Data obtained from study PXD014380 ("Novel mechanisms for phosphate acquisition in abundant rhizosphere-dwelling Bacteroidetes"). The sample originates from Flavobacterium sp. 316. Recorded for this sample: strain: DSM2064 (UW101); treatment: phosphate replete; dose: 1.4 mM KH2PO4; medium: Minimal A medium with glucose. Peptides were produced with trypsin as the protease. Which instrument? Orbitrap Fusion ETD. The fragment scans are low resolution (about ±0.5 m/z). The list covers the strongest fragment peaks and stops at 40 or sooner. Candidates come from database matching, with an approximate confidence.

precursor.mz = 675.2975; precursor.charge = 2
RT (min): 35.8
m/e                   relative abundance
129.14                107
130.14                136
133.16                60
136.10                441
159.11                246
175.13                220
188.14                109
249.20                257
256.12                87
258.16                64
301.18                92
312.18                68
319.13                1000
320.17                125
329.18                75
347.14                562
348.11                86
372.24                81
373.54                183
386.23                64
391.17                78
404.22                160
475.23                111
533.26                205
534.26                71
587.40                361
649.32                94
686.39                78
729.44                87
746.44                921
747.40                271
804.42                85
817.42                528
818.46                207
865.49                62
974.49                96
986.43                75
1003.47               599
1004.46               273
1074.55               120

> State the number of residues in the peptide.
A total of 10 residues.

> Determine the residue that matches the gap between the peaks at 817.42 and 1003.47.
The step is 186.05; tryptophan (W) has residue mass 186.08 and matches it.

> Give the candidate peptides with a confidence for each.
C(cam)WWAPGC(cam)KER
How sure: 0.99
Not ruled out: none

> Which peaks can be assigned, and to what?
319.13 [a(2)], 746.44 [y(6)], 1003.47 [y(8)], 347.14 [b(2)], 817.42 [y(7)], 1004.46 [y(8) M+1], 747.40 [y(6) M+1], 159.11 [Imm-W], 175.13 [y(1)], 818.46 [y(7) M+1], 533.26 [b(3)], 649.32 [y(5)], 729.44 [y(6)-NH3], 986.43 [y(8)-NH3], 329.18 [b(2)-H2O], 534.26 [b(3) M+1], 133.16 [a(1)]

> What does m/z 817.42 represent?
Ion y(7) is the peak at m/z 817.42: the last 7 residues (APGCKER), charge 1+.

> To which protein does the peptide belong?
Pectate lyase (SAMN02927916_1365, A0ABY0LHB7, Flavobacterium anhuiense), residues 252 to 261; it is shared, with other genes numbering 2.

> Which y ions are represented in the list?
y1, y5, y6, y7 and y8.

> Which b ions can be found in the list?
b2 and b3.